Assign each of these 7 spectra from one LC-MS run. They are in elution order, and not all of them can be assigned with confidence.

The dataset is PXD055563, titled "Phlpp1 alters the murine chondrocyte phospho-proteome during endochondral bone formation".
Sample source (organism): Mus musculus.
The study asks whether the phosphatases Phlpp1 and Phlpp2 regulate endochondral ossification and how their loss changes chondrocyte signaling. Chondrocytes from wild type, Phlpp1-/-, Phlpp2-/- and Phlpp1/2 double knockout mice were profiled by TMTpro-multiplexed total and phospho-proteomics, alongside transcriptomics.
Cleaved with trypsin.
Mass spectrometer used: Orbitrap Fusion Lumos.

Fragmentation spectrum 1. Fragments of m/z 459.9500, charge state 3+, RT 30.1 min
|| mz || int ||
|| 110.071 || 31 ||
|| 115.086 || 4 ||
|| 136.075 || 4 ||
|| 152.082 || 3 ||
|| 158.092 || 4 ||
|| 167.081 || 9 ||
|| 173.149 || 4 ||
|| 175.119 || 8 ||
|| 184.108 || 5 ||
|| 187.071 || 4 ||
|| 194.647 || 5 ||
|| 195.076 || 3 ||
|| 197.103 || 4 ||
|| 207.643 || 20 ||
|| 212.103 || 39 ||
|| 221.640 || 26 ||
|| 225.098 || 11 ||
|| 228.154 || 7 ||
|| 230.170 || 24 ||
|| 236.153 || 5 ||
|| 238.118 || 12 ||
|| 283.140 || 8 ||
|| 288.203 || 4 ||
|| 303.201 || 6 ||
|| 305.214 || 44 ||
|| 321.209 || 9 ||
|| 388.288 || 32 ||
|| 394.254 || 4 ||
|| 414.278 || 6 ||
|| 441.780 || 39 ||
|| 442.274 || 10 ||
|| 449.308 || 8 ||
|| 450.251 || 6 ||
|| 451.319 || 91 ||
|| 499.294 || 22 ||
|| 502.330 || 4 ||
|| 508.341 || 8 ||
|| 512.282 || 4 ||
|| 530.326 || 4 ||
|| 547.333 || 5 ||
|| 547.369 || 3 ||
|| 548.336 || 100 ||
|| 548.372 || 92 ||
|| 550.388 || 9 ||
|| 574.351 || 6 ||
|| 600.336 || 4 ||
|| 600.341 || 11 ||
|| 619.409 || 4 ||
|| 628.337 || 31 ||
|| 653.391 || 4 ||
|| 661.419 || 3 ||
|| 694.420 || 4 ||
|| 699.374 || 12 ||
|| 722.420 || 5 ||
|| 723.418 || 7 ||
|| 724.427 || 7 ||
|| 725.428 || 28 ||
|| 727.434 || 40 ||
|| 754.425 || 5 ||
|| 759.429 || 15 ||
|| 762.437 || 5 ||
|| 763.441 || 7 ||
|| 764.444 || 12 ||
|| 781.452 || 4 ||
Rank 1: K[+304.2071]DPNAPK[+304.2071] - 55%
Neutral mass: 1376.828 Da
Peak annotations:
| m/z | ion |
|---|---|
| 283.14 | int(PNA) |
| 305.21 | intact tag |
| 451.32 | y1 |
| 530.33 | b2-H2O |
| 548.34 | b2 |
| 548.37 | y2 |
| 619.41 | y3 |
| 759.43 | b4 |

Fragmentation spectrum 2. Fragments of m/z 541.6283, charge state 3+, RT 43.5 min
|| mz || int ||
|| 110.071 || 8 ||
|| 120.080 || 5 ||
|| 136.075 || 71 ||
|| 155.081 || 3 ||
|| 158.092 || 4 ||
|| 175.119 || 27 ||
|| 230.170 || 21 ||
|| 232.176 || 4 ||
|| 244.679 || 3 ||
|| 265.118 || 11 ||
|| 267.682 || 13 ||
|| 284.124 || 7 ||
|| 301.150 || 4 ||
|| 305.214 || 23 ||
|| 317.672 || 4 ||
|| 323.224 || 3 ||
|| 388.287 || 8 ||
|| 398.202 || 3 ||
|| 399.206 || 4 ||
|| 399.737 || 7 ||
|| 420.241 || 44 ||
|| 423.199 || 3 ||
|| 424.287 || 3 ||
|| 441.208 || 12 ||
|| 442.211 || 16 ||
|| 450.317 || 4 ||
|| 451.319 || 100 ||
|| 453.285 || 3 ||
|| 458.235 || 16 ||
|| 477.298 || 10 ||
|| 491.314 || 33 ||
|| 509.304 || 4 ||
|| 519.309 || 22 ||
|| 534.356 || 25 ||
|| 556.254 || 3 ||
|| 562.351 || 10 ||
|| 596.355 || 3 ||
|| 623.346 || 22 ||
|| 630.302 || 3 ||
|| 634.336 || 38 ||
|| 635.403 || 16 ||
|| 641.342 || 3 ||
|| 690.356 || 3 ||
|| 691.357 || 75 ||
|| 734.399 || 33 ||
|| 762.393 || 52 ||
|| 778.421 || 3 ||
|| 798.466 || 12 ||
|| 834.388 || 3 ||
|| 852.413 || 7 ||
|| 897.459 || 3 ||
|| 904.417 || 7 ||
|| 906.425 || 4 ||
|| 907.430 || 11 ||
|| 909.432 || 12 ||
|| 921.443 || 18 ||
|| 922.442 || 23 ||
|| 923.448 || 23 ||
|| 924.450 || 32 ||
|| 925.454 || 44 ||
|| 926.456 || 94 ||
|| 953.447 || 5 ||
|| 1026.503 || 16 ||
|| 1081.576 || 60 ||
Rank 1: [+304.2071]-DVDGAFM[+15.9949]NK[+304.2071] isolated at M+2 - 90%
Intensity explained: 36%; From protein: Keratin, type II cytoskeletal 2 oral (Krt76, Q3UV17); Neutral mass: 1621.863 Da (M+2 peak)
Peak annotations:
| m/z | ion |
|---|---|
| 120.08 | Imm-F |
| 305.21 | intact tag |
| 420.24 | b1 |
| 451.32 | y1 |
| 491.31 | a2 |
| 519.31 | b2 |
| 634.34 | b3 |
| 691.36 | b4 |
| 734.40 | a5 |
| 762.39 | b5 |

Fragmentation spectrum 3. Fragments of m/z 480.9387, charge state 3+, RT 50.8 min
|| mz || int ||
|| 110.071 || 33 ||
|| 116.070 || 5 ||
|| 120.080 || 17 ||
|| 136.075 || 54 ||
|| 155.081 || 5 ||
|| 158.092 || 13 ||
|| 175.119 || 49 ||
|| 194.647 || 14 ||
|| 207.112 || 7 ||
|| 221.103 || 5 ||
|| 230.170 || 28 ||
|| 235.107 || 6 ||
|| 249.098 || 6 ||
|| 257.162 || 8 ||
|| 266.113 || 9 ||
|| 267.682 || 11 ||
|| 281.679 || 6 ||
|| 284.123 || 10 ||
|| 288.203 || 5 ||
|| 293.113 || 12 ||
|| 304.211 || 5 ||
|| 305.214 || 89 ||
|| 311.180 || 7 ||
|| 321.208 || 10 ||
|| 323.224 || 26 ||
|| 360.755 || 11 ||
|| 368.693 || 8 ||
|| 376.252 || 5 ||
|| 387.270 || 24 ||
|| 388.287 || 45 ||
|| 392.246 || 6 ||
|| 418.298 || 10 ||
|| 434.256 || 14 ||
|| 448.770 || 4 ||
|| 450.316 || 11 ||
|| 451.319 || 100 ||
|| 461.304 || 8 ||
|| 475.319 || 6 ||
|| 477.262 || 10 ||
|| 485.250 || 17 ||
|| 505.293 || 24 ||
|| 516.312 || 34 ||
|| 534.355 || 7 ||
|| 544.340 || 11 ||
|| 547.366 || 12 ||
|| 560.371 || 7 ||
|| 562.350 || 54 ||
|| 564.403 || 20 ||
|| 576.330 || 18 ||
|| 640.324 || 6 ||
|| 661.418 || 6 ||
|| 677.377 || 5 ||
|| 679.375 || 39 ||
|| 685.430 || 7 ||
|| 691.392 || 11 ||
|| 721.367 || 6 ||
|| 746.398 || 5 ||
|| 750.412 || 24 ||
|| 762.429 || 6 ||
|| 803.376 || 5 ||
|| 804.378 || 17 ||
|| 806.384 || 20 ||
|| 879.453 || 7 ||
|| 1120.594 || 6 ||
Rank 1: K[+304.2071]EEAYELVR - 85%; or [+304.2071]-KEEAYELVR - 10%
Same sequence; the site is what is uncertain.
Error: -0.1 ppm; Intensity explained: 41%; From protein: N-alpha-acetyltransferase 15, NatA auxiliary subunit (Naa15, Q80UM3); Neutral mass: 1439.794 Da
Peak annotations, assuming the first:
| m/z | ion |
|---|---|
| 136.08 | Imm-Y |
| 158.09 | y1-NH3 |
| 175.12 | y1 |
| 257.16 | y2-NH3 |
| 281.68 | b2++ |
| 305.21 | intact tag |
| 387.27 | y3 |
| 516.31 | y4 |
| 534.36 | a2 |
| 544.34 | b2-H2O |
| 562.35 | b2 |
| 679.38 | y5 |
| 691.39 | b3 |
| 750.41 | y6 |
| 762.43 | b4 |
| 879.45 | y7 |

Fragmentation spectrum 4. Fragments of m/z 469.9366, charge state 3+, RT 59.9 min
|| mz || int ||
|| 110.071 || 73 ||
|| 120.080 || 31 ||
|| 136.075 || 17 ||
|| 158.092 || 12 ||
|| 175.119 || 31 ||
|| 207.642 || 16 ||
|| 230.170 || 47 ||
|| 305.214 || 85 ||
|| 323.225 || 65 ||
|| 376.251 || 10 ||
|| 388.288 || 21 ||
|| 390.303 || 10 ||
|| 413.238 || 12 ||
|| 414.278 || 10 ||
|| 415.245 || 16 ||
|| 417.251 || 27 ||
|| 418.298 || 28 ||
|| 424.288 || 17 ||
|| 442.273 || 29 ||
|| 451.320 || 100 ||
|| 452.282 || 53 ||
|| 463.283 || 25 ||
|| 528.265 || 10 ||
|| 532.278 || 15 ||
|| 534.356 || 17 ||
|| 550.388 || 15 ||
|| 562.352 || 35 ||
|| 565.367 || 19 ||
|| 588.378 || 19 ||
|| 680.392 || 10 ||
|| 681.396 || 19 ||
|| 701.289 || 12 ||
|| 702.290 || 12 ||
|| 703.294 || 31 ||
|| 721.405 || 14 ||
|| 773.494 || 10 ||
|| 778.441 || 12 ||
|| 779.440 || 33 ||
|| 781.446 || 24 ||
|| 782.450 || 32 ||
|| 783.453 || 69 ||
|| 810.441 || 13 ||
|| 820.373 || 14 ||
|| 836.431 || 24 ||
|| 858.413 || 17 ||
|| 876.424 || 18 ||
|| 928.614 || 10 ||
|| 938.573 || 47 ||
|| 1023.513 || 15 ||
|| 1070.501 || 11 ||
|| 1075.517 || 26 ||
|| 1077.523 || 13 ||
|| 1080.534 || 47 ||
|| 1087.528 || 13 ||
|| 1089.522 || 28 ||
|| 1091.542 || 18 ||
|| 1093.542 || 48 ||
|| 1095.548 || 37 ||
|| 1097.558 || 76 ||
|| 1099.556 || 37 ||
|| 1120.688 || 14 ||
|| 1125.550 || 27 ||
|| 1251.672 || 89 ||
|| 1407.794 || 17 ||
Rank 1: [+304.2071]-LTSDDVK[+304.2071] and a sodium ion in place of a proton (+21.982 Da), position not fixed by the fragments - 40%
Neutral mass: 1406.788 Da
Peak annotations:
| m/z | ion |
|---|---|
| 305.21 | intact tag |
| 390.30 | a1 |
| 418.30 | b1 |
| 451.32 | y1 |
| 550.39 | y2 |
| 721.41 | b4 |
| 858.41 | b5 |
| 1407.79 | precursor |

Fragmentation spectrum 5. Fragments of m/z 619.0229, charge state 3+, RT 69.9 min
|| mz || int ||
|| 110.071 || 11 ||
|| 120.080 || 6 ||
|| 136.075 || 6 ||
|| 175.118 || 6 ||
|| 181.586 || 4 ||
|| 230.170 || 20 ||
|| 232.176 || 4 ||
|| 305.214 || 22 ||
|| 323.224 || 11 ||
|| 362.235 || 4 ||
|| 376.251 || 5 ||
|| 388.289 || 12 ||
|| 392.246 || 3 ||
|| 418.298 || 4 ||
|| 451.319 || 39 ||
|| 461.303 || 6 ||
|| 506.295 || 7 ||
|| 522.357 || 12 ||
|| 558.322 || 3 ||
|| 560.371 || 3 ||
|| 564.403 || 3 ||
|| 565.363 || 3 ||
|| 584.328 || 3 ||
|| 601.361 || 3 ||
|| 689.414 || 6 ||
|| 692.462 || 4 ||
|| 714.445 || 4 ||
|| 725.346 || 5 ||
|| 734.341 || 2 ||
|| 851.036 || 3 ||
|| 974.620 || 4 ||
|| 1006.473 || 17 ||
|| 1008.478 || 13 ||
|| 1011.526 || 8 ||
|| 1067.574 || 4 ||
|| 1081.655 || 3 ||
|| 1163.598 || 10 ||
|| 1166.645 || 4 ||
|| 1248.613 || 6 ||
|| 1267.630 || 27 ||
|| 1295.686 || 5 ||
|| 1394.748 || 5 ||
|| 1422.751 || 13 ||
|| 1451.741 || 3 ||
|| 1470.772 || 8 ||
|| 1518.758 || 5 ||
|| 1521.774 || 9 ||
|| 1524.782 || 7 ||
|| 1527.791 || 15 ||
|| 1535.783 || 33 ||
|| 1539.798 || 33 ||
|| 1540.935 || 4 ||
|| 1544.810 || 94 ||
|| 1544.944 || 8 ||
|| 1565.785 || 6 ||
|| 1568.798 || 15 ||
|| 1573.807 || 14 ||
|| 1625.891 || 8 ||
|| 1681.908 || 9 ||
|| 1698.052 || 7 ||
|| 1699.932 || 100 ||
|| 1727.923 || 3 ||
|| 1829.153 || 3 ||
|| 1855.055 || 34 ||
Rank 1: [+304.2071]-GVVEVTHDLQK[+304.2071] plus a sodium ion in place of a proton (+21.982 Da), site not determined - 40%
Neutral mass: 1854.047 Da
Peak annotations:
| m/z | ion |
|---|---|
| 110.07 | Imm-H |
| 305.21 | intact tag |
| 362.24 | b1 |
| 451.32 | y1 |
| 461.30 | b2 |
| 560.37 | b3 |
| 689.41 | b4 |
| 692.46 | y3 |
| 1067.57 | y6 |
| 1163.60 | b8 |
| 1166.65 | y7 |
| 1295.69 | y8 |
| 1394.75 | y9 |
| 1855.06 | precursor |

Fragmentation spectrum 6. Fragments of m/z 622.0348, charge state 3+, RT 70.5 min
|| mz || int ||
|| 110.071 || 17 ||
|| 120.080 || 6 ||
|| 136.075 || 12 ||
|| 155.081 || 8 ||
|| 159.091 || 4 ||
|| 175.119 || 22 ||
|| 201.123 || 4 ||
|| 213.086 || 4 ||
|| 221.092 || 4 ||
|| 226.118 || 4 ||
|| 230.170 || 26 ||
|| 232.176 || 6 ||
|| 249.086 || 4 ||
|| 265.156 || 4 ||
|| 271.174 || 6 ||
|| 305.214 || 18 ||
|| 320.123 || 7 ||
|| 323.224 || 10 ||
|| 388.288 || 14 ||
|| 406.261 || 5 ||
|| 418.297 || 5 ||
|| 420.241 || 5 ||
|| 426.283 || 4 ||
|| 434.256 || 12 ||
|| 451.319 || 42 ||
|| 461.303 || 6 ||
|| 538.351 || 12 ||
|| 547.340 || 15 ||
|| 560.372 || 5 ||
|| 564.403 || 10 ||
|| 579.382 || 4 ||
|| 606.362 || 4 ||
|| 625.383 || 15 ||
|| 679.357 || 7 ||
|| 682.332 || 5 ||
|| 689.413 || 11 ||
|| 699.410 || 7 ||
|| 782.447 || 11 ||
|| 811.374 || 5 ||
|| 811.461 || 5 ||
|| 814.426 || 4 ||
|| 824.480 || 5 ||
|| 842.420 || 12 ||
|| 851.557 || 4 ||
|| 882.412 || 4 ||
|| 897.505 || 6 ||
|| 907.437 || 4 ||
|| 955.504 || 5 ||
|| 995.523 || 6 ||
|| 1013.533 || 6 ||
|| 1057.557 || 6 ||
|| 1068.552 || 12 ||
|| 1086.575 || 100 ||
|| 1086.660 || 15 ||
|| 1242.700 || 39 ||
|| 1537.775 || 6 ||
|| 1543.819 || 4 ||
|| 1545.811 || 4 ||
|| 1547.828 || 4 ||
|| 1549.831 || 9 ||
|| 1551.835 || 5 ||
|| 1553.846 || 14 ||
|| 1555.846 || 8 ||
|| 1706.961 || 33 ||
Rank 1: [+304.2071]-K[+304.2071]NW[+15.9949]WSSK[+304.2071] - 40%
Neutral mass: 1863.083 Da
Peak annotations:
| m/z | ion |
|---|---|
| 159.09 | Imm-W |
| 305.21 | intact tag |
| 426.28 | b2++ |
| 451.32 | y1 |
| 538.35 | y2 |
| 625.38 | y3 |
| 811.46 | y4 |
| 851.56 | b2 |
| 995.52 | y5-H2O |
| 1013.53 | y5 |

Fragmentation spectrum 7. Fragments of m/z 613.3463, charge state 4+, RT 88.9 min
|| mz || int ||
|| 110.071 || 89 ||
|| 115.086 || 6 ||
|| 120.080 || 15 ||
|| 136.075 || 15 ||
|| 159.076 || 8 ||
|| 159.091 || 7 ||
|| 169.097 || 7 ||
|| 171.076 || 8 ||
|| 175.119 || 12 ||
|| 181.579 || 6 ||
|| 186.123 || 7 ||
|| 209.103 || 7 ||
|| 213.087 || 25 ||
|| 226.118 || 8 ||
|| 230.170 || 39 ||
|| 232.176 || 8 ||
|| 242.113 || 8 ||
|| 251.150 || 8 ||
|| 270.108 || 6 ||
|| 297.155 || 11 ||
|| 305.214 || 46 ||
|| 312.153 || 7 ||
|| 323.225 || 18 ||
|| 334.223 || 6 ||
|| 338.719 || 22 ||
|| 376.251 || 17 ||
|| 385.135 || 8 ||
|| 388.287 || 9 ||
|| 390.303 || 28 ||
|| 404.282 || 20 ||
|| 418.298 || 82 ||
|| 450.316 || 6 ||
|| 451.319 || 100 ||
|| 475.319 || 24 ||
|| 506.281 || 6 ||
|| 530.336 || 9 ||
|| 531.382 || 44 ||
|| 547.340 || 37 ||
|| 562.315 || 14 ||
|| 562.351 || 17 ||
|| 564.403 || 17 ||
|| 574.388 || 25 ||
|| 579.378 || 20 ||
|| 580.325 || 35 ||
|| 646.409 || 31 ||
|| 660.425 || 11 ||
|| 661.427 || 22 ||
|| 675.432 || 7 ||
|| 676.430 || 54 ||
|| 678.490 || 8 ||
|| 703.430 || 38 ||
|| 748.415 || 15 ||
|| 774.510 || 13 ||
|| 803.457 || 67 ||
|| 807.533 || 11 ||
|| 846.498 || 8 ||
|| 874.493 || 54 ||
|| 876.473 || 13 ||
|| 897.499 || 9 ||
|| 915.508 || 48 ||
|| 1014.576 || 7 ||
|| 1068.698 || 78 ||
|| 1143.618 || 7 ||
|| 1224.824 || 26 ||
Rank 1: [+304.2071]-LLN[+0.9840]GPDVETGTSTAIPQK[+304.2071] - 99%
Error: -0.0 ppm; Intensity explained: 40%; From protein: Putative divalent cation/proton antiporter TMEM165 (Tmem165, P52875); Neutral mass: 2449.356 Da
Peak annotations:
| m/z | ion |
|---|---|
| 270.11 | int(N[+0.9840]GP) |
| 305.21 | intact tag |
| 312.15 | int(PDV) |
| 338.72 | y3++ |
| 385.14 | int(N[+0.9840]GPD) |
| 390.30 | a1 |
| 418.30 | b1 |
| 451.32 | y1 |
| 531.38 | b2 |
| 562.35 | y2-NH3 |
| 579.38 | y2 |
| 646.41 | b3 |
| 675.43 | a4 |
| 676.43 | y3 |
| 703.43 | b4 |
| 897.50 | b6-H2O |
| 915.51 | b6 |
| 1014.58 | b7 |
| 1143.62 | b8 |